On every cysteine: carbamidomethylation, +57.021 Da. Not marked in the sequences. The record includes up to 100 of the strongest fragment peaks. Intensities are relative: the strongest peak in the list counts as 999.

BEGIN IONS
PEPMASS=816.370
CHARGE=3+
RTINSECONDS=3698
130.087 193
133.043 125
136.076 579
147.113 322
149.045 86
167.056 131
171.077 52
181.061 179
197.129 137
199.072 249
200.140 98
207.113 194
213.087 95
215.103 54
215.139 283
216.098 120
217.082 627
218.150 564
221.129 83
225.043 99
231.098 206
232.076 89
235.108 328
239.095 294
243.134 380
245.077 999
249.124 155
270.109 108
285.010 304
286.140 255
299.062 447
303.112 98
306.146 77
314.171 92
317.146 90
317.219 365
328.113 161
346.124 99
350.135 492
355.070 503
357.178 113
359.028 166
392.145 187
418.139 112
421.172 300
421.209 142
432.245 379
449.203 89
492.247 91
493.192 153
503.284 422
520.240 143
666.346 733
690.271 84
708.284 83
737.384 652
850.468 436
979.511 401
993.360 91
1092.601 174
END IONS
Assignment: DEFTNTCAADTEIELAYADVAK (high, 99%)
Mods: only the fixed ones
Elemental formula: C104H159N25O41S
Explained intensity: 79%
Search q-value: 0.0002
Observed mass: 2446.088 Da
Peak assignments:
130.087 y1-NH3+
133.043 imm(C(cam))
136.076 imm(Y)
147.113 y1+
200.140 y2-H2O+
207.113 AY-CO internal
213.087 TE-H2O internal
215.103 DV internal
215.139 EI-CO internal
216.098 TN internal
217.082 a2+
218.150 y2+
221.129 FT-CO internal
231.098 TE internal
232.076 CA internal
235.108 AY internal
243.134 EI internal
245.077 b2+
249.124 FT internal
286.140 ADV internal
303.112 CAA internal
306.146 AYA internal
314.171 ELA internal
317.146 TNT internal
317.219 y3+
328.113 DTE-H2O internal
346.124 DTE internal
350.135 YAD internal
357.178 ADVA internal
392.145 b3+
418.139 CAAD internal
421.172 AYAD internal
432.245 y4+
449.203 YADV internal
493.192 b4+
503.284 y5+
666.346 y6+
690.271 b6-H2O+
708.284 b6+
737.384 y7+
850.468 y8+
979.511 y9+
993.360 b9-NH3+
1092.601 y10+

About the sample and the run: Sample organism: Equus caballus. Synovial fluid treated with hyaluronidase, low-abundance proteins enriched with ProteoMiner beads, on-bead trypsin digestion with RapiGest; nano-LC C18 2 h gradient, Q Exactive HF positive DDA top12 HCD; Progenesis QI label-free quantification. Recorded for this sample: material: synovial fluid; health: healthy; collection: post mortem, abattoir; extract: ProteoMiner low-abundance protein enrichment, on-bead tryptic digest. The protease here was trypsin.